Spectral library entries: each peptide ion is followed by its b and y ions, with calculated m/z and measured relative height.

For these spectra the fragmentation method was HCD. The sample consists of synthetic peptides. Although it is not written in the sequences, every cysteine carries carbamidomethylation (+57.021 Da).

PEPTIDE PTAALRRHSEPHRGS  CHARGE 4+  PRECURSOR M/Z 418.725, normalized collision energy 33
106.050, 1% = y1
199.108, 1% = b2
277.146, 6% = y5(2+)
453.712, 1% = y8(2+)
456.231, 4% = y4
468.252, 2% = y12(3+)
491.931, 26% = y13(3+)
525.613, 100% = y14(3+)
553.284, 12% = y5
560.305, 4% = b10(2+)
682.327, 1% = y6
769.359, 2% = y7
906.418, 1% = y8

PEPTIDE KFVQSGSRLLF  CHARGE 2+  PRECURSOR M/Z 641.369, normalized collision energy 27
166.086, 5% = y1
276.171, 22% = b2
279.170, 5% = y2
375.239, 20% = b3
392.254, 2% = y3
445.746, 9% = b8(2+)
454.253, 2% = y8(2+)
502.288, 19% = b9(2+)
503.298, 4% = b4
503.788, 2% = y9(2+)
548.355, 3% = y4
558.830, 72% = b10(2+)
577.322, 2% = y10(2+)
590.330, 4% = b5
635.388, 5% = y5
647.351, 1% = b6
692.409, 25% = y6
734.383, 1% = b7
779.441, 66% = y7
890.484, 14% = b8
907.500, 73% = y8
1003.568, 4% = b9
1006.568, 100% = y9
1116.652, 2% = b10
1153.636, 74% = y10

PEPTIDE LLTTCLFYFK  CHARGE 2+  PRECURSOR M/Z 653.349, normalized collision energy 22
147.113, 6% = y1
227.175, 60% = b2
294.181, 9% = y2
328.223, 13% = b3
429.271, 1% = b4
439.217, 2% = y6(2+)
457.245, 12% = y3
489.741, 1% = y7(2+)
540.265, 25% = y8(2+)
589.301, 2% = b5
596.807, 5% = y9(2+)
604.313, 9% = y4
702.385, 2% = b6
717.397, 7% = y5
849.454, 4% = b7
877.428, 16% = y6
978.475, 24% = y7
1012.517, 1% = b8
1079.523, 100% = y8
1159.586, 1% = b9
1192.607, 6% = y9

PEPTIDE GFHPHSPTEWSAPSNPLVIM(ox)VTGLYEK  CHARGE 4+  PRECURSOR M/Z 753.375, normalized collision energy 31
147.113, 52% = y1
276.155, 18% = y2
342.156, 21% = b3
439.209, 55% = b4
439.219, 55% = y3
495.725, 19% = b9(2+)
535.284, 19% = y9(2+)
609.324, 58% = y5
667.799, 23% = b12(2+)
710.372, 77% = y6
809.440, 65% = y7
816.863, 96% = b15(2+)
921.932, 30% = b17(2+)
956.476, 49% = y8
990.443, 33% = b9
1069.560, 100% = y9
1168.628, 59% = y10
1334.591, 28% = b12

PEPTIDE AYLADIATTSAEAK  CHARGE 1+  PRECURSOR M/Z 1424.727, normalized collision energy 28
147.113, 5% = y1
218.150, 9% = y2
235.108, 7% = b2
347.193, 8% = y3
348.192, 30% = b3
418.230, 15% = y4
419.229, 12% = b4
505.262, 49% = y5
534.256, 71% = b5
606.309, 70% = y6
647.340, 65% = b6
707.357, 100% = y7
718.377, 59% = b7
778.394, 98% = y8
819.425, 40% = b8
891.478, 75% = y9
920.472, 18% = b9
1006.505, 25% = y10
1007.504, 10% = b10
1077.542, 26% = y11
1190.626, 18% = y12
1207.584, 30% = b12
1278.621, 19% = b13

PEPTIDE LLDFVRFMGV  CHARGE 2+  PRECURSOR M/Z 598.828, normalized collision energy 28
118.086, 2% = y1
175.108, 7% = y2
227.175, 18% = b2
306.148, 2% = y3
342.202, 11% = b3
372.724, 1% = b6(2+)
428.231, 1% = y7(2+)
446.258, 1% = b7(2+)
453.217, 1% = y4
489.271, 1% = b4
540.289, 1% = b9(2+)
542.286, 1% = y9(2+)
609.318, 11% = y5
708.386, 15% = y6
744.440, 4% = b6
855.455, 21% = y7
891.509, 5% = b7
970.482, 100% = y8
1022.549, 10% = b8
1079.571, 4% = b9
1083.566, 14% = y9

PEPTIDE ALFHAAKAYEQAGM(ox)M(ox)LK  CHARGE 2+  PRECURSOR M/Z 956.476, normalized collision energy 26
469.256, 52% = b4
540.293, 100% = b5
611.330, 92% = b6
682.326, 20% = y6
739.425, 77% = b7
790.882, 67% = y14(2+)
810.462, 24% = b8
826.882, 19% = b15(2+)
864.416, 63% = y15(2+)
883.424, 66% = b16(2+)
939.427, 52% = y8
973.525, 18% = b9
1173.528, 74% = y10
1230.627, 17% = b11
1301.664, 84% = b12
1372.660, 22% = y12

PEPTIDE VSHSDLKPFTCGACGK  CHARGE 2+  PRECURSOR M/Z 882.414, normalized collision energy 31
204.134, 12% = y2
364.165, 16% = y3
526.226, 27% = b5
639.310, 22% = b6
652.254, 12% = y6
753.302, 12% = y7
767.405, 11% = b7
789.364, 28% = y14(2+)
832.880, 11% = y15(2+)
997.423, 100% = y9
1125.518, 13% = y10
1238.602, 16% = y11
1440.661, 20% = y13

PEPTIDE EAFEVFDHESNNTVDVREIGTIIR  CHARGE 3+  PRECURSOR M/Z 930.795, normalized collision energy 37
175.119, 38% = y1
201.087, 29% = b2
288.203, 3% = y2
348.155, 22% = b3
401.287, 3% = y3
477.198, 16% = b4
479.296, 3% = y8(2+)
528.830, 100% = y9(2+)
559.356, 10% = y5
576.266, 4% = b5
586.343, 4% = y10(2+)
672.440, 10% = y6
800.444, 6% = y14(2+)
801.483, 12% = y7
843.960, 42% = y15(2+)
908.482, 26% = y16(2+)
977.011, 54% = y17(2+)
1034.525, 18% = y18(2+)
1056.652, 25% = y9
1108.059, 25% = y19(2+)
1157.593, 9% = y20(2+)
1295.648, 4% = y22(2+)

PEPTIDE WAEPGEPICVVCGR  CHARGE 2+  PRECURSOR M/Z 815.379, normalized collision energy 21
175.119, 1% = y1
232.140, 2% = y2
258.124, 12% = b2
387.166, 25% = b3
392.171, 4% = y3
480.741, 3% = y8(2+)
484.219, 1% = b4
491.239, 4% = y4
541.241, 1% = b5
545.263, 1% = y9(2+)
573.773, 1% = y10(2+)
590.308, 2% = y5
622.300, 100% = y11(2+)
670.283, 17% = b6
686.821, 23% = y12(2+)
722.340, 2% = y13(2+)
750.339, 6% = y6
767.336, 1% = b7
863.423, 1% = y7
880.420, 2% = b8
960.475, 28% = y8
1040.451, 1% = b9
1089.518, 1% = y9
1139.519, 1% = b10
1146.539, 2% = y10
1238.587, 1% = b11
1243.592, 28% = y11
1372.635, 2% = y12
1398.618, 1% = b12
1443.672, 1% = y13
1455.640, 1% = b13

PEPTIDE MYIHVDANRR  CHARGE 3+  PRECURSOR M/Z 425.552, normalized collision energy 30
175.119, 19% = y1
258.654, 23% = y4(2+)
295.111, 14% = b2
316.167, 3% = y5(2+)
365.701, 19% = y6(2+)
434.231, 89% = y7(2+)
490.773, 100% = y8(2+)
516.300, 12% = y4
572.305, 78% = y9(2+)
631.327, 6% = y5
730.395, 6% = y6